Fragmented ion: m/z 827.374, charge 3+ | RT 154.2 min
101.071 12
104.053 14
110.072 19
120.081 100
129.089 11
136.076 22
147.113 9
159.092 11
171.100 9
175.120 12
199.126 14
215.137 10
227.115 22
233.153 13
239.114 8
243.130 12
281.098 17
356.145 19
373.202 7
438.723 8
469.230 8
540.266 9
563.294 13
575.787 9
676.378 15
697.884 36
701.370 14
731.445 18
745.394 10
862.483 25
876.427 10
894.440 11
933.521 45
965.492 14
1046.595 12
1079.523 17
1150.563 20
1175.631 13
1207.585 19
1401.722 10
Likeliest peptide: HTGPGILSMANAGPNTNGSQFFIC[+45.9877] 90%
Formula: C106H162N30O33S3
Monoisotopic mass: 2479.1083 Da
Share of listed intensity explained: 47%
Bonds covered: 9 of 23
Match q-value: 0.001
Precursor neutral mass: 2479.100 Da
Peptide ends: one end was not made by the enzyme
What each peak is:
ion	m/z
immonium Q	101.071
immonium M	104.053
immonium H	110.072
immonium F	120.081
b2	239.114
y2	281.098
b8-H2O 2+	373.202
b9-H2O 2+	438.723
b11 2+	540.266
b6	563.294
b12 2+	575.787
b7	676.378
b8-H2O	745.394
b9	894.440
b10	965.492
b11	1079.523
b12	1150.563
b13	1207.585

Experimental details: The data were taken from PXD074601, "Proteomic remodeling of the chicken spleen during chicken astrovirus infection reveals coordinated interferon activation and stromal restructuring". Species of origin: Gallus gallus. Experimental condition: strain: specific-pathogen-free White Leghorn; material: spleen; time: 4 days post-infection. Protein cleavage by trypsin. These spectra were measured on Q Exactive.